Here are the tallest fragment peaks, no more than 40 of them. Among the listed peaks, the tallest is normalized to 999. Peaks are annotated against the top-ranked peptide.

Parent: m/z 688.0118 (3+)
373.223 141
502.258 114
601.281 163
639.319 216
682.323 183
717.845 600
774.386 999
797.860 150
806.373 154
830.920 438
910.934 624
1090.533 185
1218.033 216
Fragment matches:
373.22 y(3) +TPR
502.26 y(4) +E
639.32 y(5) +H
1090.53 y(9)
717.85 y(12)^2 +SEQ
774.39 y(13)^2 +L
830.92 y(14)^2 +I
910.93 y(15)^2 +C(+57.02)
601.28 y(10)-17^2
682.32 p-17^3
Ranking:
- LQC(+57.02)ILSEQSHQVHETPR: 0.99
Elemental formula: C86H140N28O29S
Mass error: +3.6 ppm
Matched intensity: 88%
Residues the ladder does not order: L1-Q2, S6-Q8, S9-V12, T15-R17

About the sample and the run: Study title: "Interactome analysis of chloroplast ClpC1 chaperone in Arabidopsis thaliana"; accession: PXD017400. The sample was taken from Arabidopsis thaliana. Experimental condition: material: rosette leaf, StrepTactin affinity eluate. Digestion of the proteins employed trypsin. Instrument for these spectra: Q Exactive.